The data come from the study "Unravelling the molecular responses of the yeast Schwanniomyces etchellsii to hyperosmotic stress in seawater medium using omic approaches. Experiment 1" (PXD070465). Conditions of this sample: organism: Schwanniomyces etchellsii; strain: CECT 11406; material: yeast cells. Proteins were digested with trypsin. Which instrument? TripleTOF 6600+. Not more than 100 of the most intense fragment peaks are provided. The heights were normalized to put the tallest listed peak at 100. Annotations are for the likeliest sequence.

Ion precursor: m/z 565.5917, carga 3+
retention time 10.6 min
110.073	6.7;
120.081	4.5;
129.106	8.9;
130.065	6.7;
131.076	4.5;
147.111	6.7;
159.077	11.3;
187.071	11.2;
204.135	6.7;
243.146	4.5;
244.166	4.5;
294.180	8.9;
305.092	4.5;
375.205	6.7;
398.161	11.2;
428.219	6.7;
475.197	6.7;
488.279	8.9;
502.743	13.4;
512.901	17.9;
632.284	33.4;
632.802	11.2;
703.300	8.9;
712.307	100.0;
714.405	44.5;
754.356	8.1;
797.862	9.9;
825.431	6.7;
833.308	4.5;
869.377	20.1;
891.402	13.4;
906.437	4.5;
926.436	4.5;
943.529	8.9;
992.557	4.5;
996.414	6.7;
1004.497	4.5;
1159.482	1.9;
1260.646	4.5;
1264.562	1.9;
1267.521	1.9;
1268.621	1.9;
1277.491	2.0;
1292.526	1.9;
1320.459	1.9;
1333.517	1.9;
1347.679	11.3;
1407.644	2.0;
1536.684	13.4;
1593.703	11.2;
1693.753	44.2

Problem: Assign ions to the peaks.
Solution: [(147.111, "y1"), (204.135, "y2"), (428.219, "y4"), (754.356, "y6"), (891.402, "y7"), (1004.497, "y8"), (502.743, "y8++"), (632.284, "y11++"), (712.307, "y12++"), (1536.684, "y13"), (512.901, "y13+++"), (1593.703, "y14"), (159.077, "b2"), (1267.521, "b11"), (703.300, "y12-H2O++"), (244.166, "a3"), (305.092, "internal C(cam)GS"), (110.073, "imm. H")]

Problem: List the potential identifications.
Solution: TGIC(cam)GSDIHYYSHGK
Probability: 99%